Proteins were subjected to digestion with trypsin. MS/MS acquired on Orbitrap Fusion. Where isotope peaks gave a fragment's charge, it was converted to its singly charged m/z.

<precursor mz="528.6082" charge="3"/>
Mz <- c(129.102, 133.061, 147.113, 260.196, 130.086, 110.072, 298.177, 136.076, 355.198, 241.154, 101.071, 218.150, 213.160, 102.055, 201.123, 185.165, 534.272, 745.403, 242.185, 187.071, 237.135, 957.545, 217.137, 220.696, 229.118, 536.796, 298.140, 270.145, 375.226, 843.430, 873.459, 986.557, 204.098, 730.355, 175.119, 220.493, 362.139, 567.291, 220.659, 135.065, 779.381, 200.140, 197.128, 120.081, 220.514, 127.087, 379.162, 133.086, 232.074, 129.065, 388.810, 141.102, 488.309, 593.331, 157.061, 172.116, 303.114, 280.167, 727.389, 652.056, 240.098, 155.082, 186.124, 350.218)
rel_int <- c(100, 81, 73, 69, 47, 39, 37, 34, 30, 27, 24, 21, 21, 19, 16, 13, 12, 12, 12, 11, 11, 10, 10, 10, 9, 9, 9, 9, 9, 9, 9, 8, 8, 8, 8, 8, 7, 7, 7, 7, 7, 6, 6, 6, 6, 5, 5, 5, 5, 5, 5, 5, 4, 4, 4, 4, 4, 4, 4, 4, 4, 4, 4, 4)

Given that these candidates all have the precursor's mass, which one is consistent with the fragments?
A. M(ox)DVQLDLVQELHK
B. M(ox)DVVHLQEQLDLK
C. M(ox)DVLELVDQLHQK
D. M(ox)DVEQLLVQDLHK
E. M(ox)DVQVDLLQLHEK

B. Series b and y, matched ions: 2 for A, 8 for B, 2 for C, 2 for D and 2 for E.

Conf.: 0.99
Assignments:
101.071: imm. Q
102.055: imm. E
110.072: imm. H
129.102: y1-18
130.086: y1-17
147.113: y1
242.185: y2-18
260.196: y2
298.140: b3-64
350.218: internal VHL
362.139: b3
375.226: y3
488.309: y4
534.272: b5-64
727.389: y6-18
745.403: y6
873.459: y7
986.557: y8